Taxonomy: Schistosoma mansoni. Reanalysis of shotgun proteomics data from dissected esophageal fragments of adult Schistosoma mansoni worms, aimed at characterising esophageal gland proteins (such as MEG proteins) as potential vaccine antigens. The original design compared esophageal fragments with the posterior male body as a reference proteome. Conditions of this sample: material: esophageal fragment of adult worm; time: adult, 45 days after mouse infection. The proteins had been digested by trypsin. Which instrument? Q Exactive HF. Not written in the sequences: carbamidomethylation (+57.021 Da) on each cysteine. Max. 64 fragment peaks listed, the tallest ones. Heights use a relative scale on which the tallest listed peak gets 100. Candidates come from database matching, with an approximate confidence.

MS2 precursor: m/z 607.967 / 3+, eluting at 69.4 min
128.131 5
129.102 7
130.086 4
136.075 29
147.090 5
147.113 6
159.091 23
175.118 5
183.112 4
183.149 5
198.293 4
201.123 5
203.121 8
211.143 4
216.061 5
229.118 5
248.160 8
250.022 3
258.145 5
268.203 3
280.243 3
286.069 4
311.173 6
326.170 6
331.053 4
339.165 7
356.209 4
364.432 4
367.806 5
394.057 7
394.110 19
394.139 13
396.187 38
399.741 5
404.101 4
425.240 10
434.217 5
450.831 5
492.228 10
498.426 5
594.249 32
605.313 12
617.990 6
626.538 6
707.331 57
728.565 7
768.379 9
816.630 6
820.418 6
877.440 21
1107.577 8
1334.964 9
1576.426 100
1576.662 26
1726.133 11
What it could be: {"IDPLVDSQWYLDETK": 0.99}
Share of listed intensity explained: 20%
Neutral mass: 1820.879 Da
Residues whose order the peaks leave open: I1-D2, L4-W9, D12-E13
Peak identities: imm. Y 136.075, imm. W 159.091, y5 605.313, y4 492.228, y6 768.379, y2 248.160, y1-H2O 129.102, y1 147.113, b3 326.170, a2 201.123, b2 229.118, y1-NH3 130.086